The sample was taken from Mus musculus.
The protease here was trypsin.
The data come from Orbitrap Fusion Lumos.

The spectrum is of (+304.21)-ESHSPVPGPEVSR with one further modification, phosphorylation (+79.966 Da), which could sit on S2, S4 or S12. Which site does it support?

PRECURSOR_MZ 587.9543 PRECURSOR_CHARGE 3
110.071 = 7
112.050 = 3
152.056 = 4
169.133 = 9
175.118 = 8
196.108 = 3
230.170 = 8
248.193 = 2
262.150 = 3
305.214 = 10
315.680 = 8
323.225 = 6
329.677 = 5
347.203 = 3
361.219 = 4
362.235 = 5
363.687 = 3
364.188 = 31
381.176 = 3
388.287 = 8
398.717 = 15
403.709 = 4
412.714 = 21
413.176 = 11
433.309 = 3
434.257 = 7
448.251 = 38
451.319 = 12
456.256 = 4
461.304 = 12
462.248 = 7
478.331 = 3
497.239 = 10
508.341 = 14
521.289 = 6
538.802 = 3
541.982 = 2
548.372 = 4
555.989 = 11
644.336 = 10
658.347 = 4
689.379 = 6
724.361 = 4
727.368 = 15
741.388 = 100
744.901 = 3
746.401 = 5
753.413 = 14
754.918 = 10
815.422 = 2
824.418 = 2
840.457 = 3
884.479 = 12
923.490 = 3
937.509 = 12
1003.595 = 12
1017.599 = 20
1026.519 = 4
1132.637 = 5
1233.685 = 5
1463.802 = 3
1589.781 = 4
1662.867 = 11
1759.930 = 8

The modification lies on S4, hence (+304.21)-ESHS(+79.97)PVPGPEVSR. S4, not S2, is consistent with b(3) 2+ at 329.677, b(2) at 521.289 and b(3) at 658.347. Agreement with b(4) 2+ at 413.176, y(7) at 741.388 and y(9) at 937.509 is found for S4 but not for S12.

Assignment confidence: confident, 99%
Ion assignments:
mz,ion
110.071,H immonium
175.118,y(1)
262.150,y(2)
305.214,cleaved tag
329.677,b(3) 2+
361.219,y(3)
364.188,b(4)-H3PO4 2+
381.176,int(PGPE)
412.714,b(5)-H3PO4 2+
413.176,b(4) 2+
434.257,b(1)
462.248,b(6)-H3PO4 2+
521.289,b(2)
644.336,y(6)
658.347,b(3)
724.361,y(7)-NH3
727.368,b(4)-H3PO4
741.388,y(7)
824.418,b(5)-H3PO4
840.457,y(8)
923.490,b(6)-H3PO4
937.509,y(9)